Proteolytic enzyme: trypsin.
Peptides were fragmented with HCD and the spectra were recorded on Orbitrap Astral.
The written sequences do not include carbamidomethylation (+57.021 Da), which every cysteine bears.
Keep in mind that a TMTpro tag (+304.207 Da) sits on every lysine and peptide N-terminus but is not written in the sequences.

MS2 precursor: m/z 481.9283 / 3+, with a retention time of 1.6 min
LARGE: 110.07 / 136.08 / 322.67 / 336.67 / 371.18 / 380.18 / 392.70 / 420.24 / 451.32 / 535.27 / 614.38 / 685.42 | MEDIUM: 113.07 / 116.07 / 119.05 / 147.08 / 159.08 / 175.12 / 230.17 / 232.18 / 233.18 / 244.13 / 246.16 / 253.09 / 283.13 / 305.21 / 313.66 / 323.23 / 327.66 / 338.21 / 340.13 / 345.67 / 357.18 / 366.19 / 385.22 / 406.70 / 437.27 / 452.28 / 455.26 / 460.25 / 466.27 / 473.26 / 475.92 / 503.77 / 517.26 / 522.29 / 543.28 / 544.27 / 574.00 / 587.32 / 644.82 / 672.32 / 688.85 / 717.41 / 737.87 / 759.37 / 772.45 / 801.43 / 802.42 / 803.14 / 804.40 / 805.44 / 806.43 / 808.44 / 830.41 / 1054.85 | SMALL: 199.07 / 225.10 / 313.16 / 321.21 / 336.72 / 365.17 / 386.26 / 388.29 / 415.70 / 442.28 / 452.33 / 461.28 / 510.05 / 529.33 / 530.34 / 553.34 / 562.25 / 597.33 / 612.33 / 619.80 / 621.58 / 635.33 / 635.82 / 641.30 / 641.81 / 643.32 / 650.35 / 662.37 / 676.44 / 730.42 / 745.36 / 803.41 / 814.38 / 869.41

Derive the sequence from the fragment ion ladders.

The precursor has m/z 481.9283 and charge 3+, which gives a neutral mass of 1442.763 Da.

y ladder as read from the C-terminus, with water plus a proton (19.018) as the base:
y1 451.32: +432.30 = K(+304.21)
y2 614.38: +163.06 = Y
y3 685.42: +71.04 = A
y4 772.45: +87.03 = S
Going from the last y ion to the whole peptide (MH+): 671.32 = an unassigned stretch

b series, read from the N-terminus, starting from a proton (1.007):
b1 420.24: +419.23 = a mass that would fit D, after taking off the terminal +304.21
b2 535.27: +115.03 = D
b3 672.32: +137.05 = H
b4 759.37: +87.05 = S
b5 830.41: +71.04 = A
Step from the last b ion to MH+ less water: 595.35 = perhaps K(+304.21) + Y (order unknown)

Combined: [419.23 Da]DHSAYK. These steps give only the mass of each gap.

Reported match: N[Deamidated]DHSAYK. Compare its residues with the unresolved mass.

- [TMTpro]-N[Deamidated]: calculated 419.234, observed 419.23
Peptide mass: 1442.765 Da (calculated).

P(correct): 0.99
Identified fragments:
110.07 → immonium H
136.08 → immonium Y
159.08 → internal-SA
225.10 → internal-HS
253.09 → internal-DH
305.21 → whole tag
327.66 → b3-18(2+)
336.67 → b3(2+)
340.13 → internal-DHS
371.18 → b4-18(2+)
380.18 → b4(2+)
406.70 → b5-18(2+)
415.70 → b5(2+)
420.24 → b1
451.32 → y1
455.26 → y5(2+)
475.92 → prec-18(3+)
503.77 → y6-18(2+)
517.26 → b2-18
535.27 → b2
614.38 → y2
672.32 → b3
685.42 → y3
759.37 → b4
772.45 → y4
830.41 → b5